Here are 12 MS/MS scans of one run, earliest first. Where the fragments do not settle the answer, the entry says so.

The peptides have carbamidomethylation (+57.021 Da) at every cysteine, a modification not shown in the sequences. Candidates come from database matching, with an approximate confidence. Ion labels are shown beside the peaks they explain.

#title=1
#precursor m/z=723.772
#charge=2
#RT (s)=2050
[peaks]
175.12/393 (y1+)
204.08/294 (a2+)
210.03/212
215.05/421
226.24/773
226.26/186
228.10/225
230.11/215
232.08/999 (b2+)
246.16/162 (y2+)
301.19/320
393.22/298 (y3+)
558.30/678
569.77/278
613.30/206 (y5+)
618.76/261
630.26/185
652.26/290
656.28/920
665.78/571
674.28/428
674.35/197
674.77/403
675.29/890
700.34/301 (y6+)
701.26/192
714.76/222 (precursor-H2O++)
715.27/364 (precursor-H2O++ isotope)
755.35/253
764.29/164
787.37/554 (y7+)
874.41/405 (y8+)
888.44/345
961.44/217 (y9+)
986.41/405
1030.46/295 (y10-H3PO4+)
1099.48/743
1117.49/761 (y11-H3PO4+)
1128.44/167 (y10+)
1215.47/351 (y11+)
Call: ACSS[+79.9663]SSSSGYFAR, probability 0.95
Chemical formula: C55H84N17O25PS | From protein: Formate dehydrogenase, chloroplastic/mitochondrial (FDH1, Q9S7E4) | Organism: Arabidopsis thaliana

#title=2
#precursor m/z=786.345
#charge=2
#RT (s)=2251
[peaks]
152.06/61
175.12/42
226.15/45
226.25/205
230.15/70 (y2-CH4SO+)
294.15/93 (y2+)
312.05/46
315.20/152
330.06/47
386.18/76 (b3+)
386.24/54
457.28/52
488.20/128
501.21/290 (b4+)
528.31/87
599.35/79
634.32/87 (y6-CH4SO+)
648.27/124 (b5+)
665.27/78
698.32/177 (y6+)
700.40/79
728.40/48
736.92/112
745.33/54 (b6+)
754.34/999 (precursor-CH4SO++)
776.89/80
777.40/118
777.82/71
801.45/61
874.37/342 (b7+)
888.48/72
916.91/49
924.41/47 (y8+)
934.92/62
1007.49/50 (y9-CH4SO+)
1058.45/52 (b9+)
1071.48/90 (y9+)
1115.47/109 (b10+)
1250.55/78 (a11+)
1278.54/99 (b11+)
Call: RNDDFPEPSGYM[+15.9949]K, probability 0.99
Chemical formula: C67H98N18O24S

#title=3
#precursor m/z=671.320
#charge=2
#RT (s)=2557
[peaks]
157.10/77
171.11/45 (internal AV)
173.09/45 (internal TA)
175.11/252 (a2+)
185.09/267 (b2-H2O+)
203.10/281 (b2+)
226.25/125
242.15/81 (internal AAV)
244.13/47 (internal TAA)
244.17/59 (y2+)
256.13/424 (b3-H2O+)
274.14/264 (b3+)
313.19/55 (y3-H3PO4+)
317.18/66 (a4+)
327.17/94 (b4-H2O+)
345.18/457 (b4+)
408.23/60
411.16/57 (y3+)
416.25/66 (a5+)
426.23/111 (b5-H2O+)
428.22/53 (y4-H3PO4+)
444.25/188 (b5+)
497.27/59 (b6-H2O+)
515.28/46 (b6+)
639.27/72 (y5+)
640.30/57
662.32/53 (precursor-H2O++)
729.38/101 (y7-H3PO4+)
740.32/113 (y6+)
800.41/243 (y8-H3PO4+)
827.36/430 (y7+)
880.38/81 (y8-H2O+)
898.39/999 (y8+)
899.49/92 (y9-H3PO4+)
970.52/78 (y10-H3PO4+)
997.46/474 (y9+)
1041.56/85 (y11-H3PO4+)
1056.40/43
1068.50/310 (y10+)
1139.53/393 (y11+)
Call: TTAAVASTLDS[+79.9663]PK, probability 0.99
Chemical formula: C53H93N14O24P

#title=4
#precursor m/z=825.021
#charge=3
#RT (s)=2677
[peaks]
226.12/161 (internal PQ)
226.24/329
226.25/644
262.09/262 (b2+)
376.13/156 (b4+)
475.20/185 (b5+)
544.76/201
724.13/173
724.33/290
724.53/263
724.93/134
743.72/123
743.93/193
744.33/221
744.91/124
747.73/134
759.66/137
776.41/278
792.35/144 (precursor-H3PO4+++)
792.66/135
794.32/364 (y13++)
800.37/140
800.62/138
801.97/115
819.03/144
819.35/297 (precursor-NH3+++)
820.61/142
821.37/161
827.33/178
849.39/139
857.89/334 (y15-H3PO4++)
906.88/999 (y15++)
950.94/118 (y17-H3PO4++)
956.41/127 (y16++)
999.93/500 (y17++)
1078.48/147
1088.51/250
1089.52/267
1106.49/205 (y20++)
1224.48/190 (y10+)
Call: M[+15.9949]NGGVSVPQPEHPETDQRS[+79.9663]PQS, probability 0.70; M[+15.9949]NGGVSVPQPEHPETDQRSPQS[+79.9663], probability 0.10; M[+15.9949]NGGVSVPQPEHPET[+79.9663]DQRSPQS, probability 0.05

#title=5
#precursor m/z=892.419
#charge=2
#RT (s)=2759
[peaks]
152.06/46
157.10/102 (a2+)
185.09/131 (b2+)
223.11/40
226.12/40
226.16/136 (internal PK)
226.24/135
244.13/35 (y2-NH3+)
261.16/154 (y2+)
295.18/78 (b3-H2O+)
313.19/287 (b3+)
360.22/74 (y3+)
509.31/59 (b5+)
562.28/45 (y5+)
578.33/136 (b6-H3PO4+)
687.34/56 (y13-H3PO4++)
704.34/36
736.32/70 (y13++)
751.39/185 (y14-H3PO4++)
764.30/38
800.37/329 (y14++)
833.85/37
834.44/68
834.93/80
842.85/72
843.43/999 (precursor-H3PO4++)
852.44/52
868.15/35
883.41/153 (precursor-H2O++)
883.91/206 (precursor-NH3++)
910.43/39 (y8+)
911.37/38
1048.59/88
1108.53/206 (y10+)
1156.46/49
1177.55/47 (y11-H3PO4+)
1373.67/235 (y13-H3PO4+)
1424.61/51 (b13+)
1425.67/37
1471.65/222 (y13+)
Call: SPKPVS[+79.9663]PTSNFSDVNK, probability 0.99
Chemical formula: C74H119N20O29P

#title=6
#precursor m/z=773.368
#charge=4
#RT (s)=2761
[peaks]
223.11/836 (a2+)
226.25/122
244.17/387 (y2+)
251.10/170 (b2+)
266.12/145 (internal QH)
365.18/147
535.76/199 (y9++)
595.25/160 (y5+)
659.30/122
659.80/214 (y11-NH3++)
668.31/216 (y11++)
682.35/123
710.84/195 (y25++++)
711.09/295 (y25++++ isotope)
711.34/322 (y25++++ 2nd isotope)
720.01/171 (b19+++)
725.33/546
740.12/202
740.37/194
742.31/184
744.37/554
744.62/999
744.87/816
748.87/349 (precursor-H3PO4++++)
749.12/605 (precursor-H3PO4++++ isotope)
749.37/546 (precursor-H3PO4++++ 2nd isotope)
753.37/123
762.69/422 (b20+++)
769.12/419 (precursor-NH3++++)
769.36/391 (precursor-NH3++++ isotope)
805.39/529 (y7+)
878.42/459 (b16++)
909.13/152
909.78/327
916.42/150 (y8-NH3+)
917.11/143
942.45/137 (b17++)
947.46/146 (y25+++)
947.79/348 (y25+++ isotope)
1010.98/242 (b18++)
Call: SYNGTDHSTPTRPIIDQHHQPLPSS[+79.9663]PK, probability 0.75; SYNGTDHSTPTRPIIDQHHQPLPS[+79.9663]SPK, probability 0.15

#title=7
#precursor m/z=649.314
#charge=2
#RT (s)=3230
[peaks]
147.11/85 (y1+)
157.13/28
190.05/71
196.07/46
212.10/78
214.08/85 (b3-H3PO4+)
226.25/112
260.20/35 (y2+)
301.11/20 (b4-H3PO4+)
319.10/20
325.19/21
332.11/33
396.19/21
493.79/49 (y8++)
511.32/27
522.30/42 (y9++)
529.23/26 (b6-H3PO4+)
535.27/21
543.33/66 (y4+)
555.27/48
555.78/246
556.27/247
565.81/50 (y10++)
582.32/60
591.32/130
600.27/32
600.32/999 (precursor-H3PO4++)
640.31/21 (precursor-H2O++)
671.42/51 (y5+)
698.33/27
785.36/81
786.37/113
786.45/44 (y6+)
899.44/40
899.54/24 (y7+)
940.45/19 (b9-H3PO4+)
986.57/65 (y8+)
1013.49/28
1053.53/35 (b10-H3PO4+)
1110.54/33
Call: S[+79.9663]SGSLDKPWLK, probability 0.95
Chemical formula: C55H89N14O20P

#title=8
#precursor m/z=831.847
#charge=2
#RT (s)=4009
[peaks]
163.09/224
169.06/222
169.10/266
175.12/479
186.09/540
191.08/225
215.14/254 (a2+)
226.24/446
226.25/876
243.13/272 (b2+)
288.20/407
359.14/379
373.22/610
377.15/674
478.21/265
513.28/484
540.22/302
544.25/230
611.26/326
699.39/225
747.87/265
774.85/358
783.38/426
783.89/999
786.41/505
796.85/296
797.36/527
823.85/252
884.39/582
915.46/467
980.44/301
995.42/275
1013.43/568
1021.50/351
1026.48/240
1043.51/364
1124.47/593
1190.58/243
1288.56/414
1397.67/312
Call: IEEDVTSEVEM[+15.9949]AS[+79.9663]K, probability 0.35; NAFSPMNEEMT[+79.9663]RR, probability 0.10; IEEDVTS[+79.9663]EVEM[+15.9949]ASK, probability 0.05

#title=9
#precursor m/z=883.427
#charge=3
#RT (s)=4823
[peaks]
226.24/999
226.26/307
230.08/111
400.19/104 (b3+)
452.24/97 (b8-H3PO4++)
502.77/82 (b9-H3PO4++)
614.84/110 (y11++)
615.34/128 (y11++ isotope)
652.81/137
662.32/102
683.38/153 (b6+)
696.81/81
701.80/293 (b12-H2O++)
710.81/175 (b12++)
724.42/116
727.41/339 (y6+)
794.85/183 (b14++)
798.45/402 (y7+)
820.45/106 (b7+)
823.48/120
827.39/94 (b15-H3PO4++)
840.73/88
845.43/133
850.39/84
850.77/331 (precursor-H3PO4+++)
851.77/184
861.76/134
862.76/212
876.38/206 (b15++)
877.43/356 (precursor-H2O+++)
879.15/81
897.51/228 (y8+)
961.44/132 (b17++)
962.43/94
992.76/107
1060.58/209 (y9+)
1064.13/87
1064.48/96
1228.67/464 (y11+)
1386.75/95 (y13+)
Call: RQDGLLHT[+79.9663]TCGTPAYVAPEVINR, probability 0.90; RQDGLLHTT[+79.9663]CGTPAYVAPEVINR, probability 0.05
Chemical formula: C110H179N34O38PS

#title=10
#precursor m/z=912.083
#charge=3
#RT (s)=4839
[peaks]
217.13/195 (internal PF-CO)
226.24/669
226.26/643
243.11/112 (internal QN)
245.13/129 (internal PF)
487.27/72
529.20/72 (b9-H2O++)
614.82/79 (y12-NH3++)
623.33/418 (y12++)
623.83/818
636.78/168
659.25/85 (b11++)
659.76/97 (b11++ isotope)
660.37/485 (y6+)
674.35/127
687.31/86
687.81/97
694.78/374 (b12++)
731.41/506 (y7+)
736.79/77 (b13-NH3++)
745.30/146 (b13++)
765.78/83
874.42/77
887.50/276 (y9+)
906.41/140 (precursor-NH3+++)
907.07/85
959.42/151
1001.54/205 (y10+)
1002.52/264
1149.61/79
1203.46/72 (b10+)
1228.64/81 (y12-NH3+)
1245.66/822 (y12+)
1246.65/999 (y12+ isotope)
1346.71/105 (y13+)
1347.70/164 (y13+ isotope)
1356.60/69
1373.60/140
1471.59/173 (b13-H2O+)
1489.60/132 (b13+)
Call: [+42.0106]-S[+79.9663]STKDM[+15.9949]STVQNATPFNGVAPSTTVR, probability 0.35; [+42.0106]-SS[+79.9663]TKDM[+15.9949]STVQNATPFNGVAPSTTVR, probability 0.20; [+42.0106]-SSTKDM[+15.9949]S[+79.9663]TVQNATPFNGVAPSTTVR, probability 0.15; [+42.0106]-SST[+79.9663]KDM[+15.9949]STVQNATPFNGVAPSTTVR, probability 0.10

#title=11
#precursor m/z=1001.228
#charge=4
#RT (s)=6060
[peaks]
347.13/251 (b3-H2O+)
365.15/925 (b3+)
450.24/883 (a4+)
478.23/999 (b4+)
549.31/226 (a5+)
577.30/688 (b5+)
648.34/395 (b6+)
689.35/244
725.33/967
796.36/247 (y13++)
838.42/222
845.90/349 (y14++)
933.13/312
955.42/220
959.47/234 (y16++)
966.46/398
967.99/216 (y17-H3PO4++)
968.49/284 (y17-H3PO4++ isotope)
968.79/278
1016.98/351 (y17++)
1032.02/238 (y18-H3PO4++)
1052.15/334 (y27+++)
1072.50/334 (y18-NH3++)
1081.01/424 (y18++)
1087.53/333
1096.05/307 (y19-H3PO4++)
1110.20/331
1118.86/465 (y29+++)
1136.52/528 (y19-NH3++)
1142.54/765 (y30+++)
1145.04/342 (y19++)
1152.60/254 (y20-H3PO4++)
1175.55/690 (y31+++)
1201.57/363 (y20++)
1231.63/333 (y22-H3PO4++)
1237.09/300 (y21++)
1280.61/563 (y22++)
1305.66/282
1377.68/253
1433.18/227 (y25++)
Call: YSNIVASICEGTFSALQQDQVVANEKEDS[+79.9663]QGHIKR, probability 0.90
Chemical formula: C166H266N49O62PS

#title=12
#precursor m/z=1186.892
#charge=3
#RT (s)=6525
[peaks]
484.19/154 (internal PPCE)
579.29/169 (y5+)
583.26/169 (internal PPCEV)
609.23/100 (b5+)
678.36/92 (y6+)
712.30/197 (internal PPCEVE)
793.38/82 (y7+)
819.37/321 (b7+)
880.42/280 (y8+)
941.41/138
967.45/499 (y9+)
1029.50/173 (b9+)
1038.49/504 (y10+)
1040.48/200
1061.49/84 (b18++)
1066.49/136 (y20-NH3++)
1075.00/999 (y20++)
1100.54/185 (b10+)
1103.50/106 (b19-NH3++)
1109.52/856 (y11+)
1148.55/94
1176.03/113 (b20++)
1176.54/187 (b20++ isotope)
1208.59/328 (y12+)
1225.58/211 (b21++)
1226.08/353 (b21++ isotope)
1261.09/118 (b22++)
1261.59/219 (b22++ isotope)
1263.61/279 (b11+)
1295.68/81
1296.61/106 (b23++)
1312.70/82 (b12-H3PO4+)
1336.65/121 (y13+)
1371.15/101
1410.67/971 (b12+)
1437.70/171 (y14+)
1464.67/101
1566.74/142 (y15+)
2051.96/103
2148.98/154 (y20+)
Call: KSS[+79.9663]PEPLPIAYFPPCEVETQVAASSDVNNGFK, probability 0.75; KS[+79.9663]SPEPLPIAYFPPCEVETQVAASSDVNNGFK, probability 0.20

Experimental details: Species of origin: Arabidopsis thaliana. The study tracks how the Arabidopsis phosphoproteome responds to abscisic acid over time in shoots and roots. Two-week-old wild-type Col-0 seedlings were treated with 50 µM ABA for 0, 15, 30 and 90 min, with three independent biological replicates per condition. Conditions of this sample: strain: Col-0; genotype: wild type; material: shoot; treatment: abscisic acid (ABA); dose: 50 µM; time: 90 min; extract: phosphopeptide enrichment (HAMMOC). The protease used was trypsin. Measured on Q Exactive (HCD).